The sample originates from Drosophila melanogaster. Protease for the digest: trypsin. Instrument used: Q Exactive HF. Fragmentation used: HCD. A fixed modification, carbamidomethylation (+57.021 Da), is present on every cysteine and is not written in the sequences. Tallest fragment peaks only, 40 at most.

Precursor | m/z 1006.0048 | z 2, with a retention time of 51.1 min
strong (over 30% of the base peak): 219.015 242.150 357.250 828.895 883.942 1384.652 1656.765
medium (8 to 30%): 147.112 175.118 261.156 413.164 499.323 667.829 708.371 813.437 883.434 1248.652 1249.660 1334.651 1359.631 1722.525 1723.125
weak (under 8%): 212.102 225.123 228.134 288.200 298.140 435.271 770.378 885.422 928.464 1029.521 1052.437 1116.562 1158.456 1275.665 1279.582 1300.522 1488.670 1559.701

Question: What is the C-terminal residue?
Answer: Lysine [K].

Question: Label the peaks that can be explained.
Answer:
147.112: y1 +K
357.250: y3 +PI
499.323: y5 +AA
813.437: y8 +QAD
928.464: y9 +D
1029.521: y10 +T
1116.562: y11 +S
1359.631: y13 +DQ
1488.670: y14 +E
1559.701: y15 +A
1656.765: y16 +P
828.895: y16 2+
885.422: y17 2+ +I
242.150: b2 +LQ
225.123: b2-NH3
298.140: internal PAE
413.164: internal PAED

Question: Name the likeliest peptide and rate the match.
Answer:
  LQIPAEDQSTDQADAAPIK 99%

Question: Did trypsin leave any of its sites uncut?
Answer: It has none.

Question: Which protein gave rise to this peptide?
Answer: Lon protease homolog, mitochondrial (Lon, Q7KUT2), residues 213 to 231.

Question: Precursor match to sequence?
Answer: That is an error of +2.2 ppm, since the calculated m/z is 1006.0026.